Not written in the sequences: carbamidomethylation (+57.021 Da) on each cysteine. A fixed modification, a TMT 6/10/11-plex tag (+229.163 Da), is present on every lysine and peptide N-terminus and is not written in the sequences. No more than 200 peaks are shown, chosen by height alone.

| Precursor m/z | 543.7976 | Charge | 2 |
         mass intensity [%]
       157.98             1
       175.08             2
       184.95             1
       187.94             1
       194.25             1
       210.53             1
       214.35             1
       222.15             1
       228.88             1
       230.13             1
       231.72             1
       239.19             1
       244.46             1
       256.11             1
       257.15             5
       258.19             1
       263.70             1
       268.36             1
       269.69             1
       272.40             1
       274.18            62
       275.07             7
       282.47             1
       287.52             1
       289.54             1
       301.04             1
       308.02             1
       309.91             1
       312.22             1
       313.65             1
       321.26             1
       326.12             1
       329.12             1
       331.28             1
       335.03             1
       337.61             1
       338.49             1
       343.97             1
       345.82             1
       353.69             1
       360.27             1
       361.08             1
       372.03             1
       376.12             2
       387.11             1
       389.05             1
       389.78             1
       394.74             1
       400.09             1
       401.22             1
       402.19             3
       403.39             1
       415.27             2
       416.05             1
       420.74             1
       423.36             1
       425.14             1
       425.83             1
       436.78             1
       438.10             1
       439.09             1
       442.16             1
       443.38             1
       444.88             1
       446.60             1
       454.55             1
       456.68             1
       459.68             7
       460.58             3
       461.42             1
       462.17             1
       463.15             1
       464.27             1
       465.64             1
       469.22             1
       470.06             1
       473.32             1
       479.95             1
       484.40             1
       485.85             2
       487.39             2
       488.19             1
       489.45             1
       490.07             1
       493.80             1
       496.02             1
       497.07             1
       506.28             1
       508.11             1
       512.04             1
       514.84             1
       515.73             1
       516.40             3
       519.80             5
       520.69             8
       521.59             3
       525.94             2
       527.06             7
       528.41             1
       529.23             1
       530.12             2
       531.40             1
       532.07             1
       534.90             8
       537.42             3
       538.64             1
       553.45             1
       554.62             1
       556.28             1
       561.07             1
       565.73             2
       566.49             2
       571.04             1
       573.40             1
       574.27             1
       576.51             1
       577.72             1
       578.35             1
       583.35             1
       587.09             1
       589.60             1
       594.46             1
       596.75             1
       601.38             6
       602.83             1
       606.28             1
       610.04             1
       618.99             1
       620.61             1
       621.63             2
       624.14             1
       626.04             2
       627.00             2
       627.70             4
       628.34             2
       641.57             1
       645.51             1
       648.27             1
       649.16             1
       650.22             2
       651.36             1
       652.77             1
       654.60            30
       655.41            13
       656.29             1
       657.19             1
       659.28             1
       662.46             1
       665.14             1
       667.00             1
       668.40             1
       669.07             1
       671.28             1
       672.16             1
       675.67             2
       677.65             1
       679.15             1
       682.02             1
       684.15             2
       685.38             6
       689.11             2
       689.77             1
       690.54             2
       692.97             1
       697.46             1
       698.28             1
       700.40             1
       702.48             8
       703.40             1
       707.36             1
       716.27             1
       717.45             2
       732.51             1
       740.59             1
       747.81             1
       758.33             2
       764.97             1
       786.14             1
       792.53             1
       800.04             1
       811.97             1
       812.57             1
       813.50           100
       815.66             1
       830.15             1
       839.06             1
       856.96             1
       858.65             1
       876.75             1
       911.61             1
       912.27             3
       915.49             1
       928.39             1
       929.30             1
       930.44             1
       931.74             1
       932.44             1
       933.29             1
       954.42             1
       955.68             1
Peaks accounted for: y(1) (175.08) | y(2) (274.18) | b(3) (601.38) | b(5) (813.50) | y(2)-NH3 (257.15) | precursor-H2O 2+ (534.90)
Sequence: GQWPDVR
How sure: 80%
Lower-ranked matches: none in contention
Measured neutral mass: 1085.581 Da

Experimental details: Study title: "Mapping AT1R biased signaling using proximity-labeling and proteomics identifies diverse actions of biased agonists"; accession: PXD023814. Sampled organism(s): Homo sapiens. Sample details: material: cells (streptavidin-enriched proximity-labeled proteins); genotype: doxycycline-inducible AT1R-APEX overexpression; extract: biotin-streptavidin enrichment; method: TMT multiplexed labeling, Orbitrap. The proteins underwent trypsin digestion. Fragmented using CID. The fragment scans are low resolution (about ±0.5 m/z).